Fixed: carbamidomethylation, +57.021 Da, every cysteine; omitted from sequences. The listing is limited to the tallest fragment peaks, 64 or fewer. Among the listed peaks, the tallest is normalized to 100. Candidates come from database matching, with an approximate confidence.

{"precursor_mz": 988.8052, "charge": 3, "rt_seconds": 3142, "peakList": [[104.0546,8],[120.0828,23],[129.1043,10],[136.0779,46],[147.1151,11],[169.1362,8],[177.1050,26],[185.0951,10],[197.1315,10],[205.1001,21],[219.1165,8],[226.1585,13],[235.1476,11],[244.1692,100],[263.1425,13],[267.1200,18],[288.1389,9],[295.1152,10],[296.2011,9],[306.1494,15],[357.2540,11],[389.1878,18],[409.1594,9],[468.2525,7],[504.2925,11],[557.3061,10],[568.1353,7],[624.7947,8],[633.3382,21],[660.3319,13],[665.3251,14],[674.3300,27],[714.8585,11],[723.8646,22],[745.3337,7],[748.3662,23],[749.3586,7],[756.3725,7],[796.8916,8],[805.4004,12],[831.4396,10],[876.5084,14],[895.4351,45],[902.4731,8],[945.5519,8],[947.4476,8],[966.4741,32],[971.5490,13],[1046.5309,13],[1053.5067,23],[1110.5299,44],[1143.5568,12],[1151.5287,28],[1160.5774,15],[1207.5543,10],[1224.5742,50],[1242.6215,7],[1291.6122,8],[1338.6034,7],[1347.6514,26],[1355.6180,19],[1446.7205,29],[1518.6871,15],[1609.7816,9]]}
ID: GFTTGQAYSHTPVVYMNGSAFDEM[Oxidation]IPK (0.99)
Mods: oxidation on M24; Calculated monoisotopic mass: 2963.3470 Da; Error: +15.8 ppm; Explained intensity: 88%; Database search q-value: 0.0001; Residues whose order the peaks leave open: G1-F2, T4-T11
Explained peaks:
- imm M, 104.0546
- imm F, 120.0828
- y1-18, 129.1043
- imm Y, 136.0779
- y1, 147.1151
- int PV-28, 169.1362
- a2, 177.1050
- int PV, 197.1315
- b2, 205.1001
- int AF, 219.1165
- y2-18, 226.1585
- int VY-28, 235.1476
- y2, 244.1692
- int VY, 263.1425
- int YM-28, 267.1200
- b3-18, 288.1389
- int YM, 295.1152
- int PVV, 296.2011
- b3, 306.1494
- y3, 357.2540
- b4-18, 389.1878
- int YMN, 409.1594
- y4, 504.2925
- b12^2, 624.7947
- y5, 633.3382
- b13-18^2, 665.3251
- b13^2, 674.3300
- b14-18^2, 714.8585
- b14^2, 723.8646
- y6, 748.3662
- b15-17^2, 796.8916
- b15^2, 805.4004
- y7-64, 831.4396
- y7, 895.4351
- y8-64, 902.4731
- b18-18^2, 947.4476
- y8, 966.4741
- y10-64, 1046.5309
- y9, 1053.5067
- y10, 1110.5299
- b11, 1151.5287
- y11-64, 1160.5774
- y11-17, 1207.5543
- y11, 1224.5742
- y12-64, 1291.6122
- b13, 1347.6514
- y12, 1355.6180
- b14, 1446.7205
- y13, 1518.6871
- b15, 1609.7816

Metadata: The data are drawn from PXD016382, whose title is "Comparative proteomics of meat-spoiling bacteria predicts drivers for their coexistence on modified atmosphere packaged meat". Sample conditions: material: bacterial cells; medium: meat simulation medium; time: exponential growth phase. The proteins had been digested by trypsin. Instrument and fragmentation method: Q Exactive HF-X, HCD.